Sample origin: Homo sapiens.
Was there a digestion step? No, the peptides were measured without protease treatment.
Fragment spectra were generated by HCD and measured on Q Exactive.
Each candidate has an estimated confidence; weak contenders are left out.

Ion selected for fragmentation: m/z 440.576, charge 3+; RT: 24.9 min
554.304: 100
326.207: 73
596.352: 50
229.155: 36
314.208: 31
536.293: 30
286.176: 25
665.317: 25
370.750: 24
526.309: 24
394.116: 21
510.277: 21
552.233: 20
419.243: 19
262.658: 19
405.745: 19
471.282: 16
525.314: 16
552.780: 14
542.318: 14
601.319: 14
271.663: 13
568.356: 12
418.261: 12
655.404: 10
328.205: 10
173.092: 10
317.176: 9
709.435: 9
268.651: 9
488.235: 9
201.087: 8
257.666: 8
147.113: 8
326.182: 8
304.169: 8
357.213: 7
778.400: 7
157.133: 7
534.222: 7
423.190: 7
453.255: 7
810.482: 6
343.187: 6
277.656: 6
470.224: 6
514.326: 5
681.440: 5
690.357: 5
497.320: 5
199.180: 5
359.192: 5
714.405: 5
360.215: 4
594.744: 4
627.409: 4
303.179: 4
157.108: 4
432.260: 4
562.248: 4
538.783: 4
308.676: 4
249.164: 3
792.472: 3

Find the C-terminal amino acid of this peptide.
Residue: lysine (K).

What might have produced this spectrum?
RWKALIEM[Oxidation]EK [confident]

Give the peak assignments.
{"y1 +K": 147.113, "y3 +M[Oxidation]E": 423.190, "y4 +E": 552.233, "y5 +I": 665.317, "y6 +L": 778.400, "b2 +RW": 343.187, "b3 +K": 471.282, "b4 +A": 542.318, "b4++": 271.663, "b5 +L": 655.404, "b5++": 328.205, "y3-CH4SO": 359.192, "y4-CH4SO": 488.235, "y4-H2O": 534.222, "y5-CH4SO": 601.319, "y6-CH4SO": 714.405, "b4-H2O++": 262.658, "a4": 514.326, "a5": 627.409, "prec-CH4SO+++": 419.243}

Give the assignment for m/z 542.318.
m/z 542.318, ion b4, the first 4 residues (RWKA), charge 1+.

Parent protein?
Non-POU domain-containing octamer-binding protein (NONO, Q15233), residues 270 to 279.

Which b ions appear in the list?
b2, b3, b4 and b5.